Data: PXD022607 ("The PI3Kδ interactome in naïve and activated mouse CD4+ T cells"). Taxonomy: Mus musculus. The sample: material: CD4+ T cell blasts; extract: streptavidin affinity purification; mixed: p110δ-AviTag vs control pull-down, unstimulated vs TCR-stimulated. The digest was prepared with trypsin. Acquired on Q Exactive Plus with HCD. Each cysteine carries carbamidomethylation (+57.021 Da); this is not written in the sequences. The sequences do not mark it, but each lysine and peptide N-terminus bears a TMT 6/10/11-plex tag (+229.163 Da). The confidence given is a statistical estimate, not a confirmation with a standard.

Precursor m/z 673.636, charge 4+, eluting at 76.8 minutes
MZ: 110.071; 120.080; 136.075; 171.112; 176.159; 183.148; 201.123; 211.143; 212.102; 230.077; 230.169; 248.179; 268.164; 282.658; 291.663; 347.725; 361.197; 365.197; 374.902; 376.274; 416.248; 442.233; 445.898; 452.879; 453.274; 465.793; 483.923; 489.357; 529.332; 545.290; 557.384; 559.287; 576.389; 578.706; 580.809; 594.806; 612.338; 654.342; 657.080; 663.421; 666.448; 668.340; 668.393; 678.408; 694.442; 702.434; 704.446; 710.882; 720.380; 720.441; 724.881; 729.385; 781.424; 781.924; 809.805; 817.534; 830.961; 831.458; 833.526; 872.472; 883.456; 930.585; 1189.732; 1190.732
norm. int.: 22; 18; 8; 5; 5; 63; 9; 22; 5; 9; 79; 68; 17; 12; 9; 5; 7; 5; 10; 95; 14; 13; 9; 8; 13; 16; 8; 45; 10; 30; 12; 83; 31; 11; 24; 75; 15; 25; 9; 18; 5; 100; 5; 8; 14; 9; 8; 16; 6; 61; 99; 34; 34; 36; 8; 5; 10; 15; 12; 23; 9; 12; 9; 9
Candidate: NHTFPGPHAFLLVTPLGSSLK [99%]
Mods: only the fixed ones; Cleavages seen: 16 of 20; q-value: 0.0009; Taxon: Mus musculus; Measured neutral mass: 2690.515 Da
Matched peaks: {"H immonium": 110.071, "F immonium": 120.080, "internal-LG": 171.112, "internal-PL-CO": 183.148, "internal-VT": 201.123, "internal-PL": 211.143, "whole tag": 230.169, "internal-PLG": 268.164, "b3-H2O++": 282.658, "b3++": 291.663, "b4++": 365.197, "y1": 376.274, "b6++": 442.233, "b10+++": 445.898, "a2": 453.274, "y7++": 465.793, "y2": 489.357, "b8++": 559.287, "y3": 576.389, "b9++": 594.806, "y4": 663.421, "b10++": 668.340, "y5-H2O": 702.434, "y5": 720.441, "b11++": 724.881, "b4": 729.385, "b12++": 781.424, "b12++ 13C": 781.924, "b13++": 830.961, "b13++ 13C": 831.458, "y6": 833.526, "b14-H2O++": 872.472, "b6": 883.456, "y7": 930.585}